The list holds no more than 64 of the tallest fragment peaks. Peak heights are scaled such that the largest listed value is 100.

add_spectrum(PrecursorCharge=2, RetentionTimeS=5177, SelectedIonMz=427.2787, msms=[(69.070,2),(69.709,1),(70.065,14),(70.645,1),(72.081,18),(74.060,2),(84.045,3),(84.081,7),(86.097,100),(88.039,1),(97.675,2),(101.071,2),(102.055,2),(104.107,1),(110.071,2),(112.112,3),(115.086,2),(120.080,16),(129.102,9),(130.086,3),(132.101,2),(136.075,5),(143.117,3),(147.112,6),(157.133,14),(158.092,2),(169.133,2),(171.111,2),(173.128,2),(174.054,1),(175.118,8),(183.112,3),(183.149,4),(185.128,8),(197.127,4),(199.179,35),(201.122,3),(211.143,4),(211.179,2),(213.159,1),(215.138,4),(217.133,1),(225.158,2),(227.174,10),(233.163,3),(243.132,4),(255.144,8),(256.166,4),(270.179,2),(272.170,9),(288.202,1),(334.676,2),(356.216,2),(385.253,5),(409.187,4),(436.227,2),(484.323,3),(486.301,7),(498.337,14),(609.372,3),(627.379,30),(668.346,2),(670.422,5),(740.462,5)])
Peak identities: y1 +R at 175.118, y2 +L at 288.202, y3 +P at 385.253, y4 +I at 498.337, y5 +E at 627.379, y6 +I at 740.462, b2 +LI at 227.174, b3 +E at 356.216, y1-NH3 at 158.092, y5-H2O at 609.372, a2 at 199.179, int IP-CO at 183.149, int IP at 211.143, int IE-CO at 215.138, int IE at 243.132, P immonium at 70.065, E-H2O immonium at 84.045, L/I immonium at 86.097, E immonium at 102.055
Candidates, best first:
1. LIEIPLR: 98%
Elemental formula: C40H72N10O10
Theoretical neutral mass: 852.5433 Da
Intensity explained: 57%
Bonds covered: 6 of 6
Measured neutral mass: 852.543 Da
Stretches of unproven order: none

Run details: Digestion of the proteins employed trypsin. Peptides were fragmented with HCD and the spectra were recorded on Q Exactive Plus.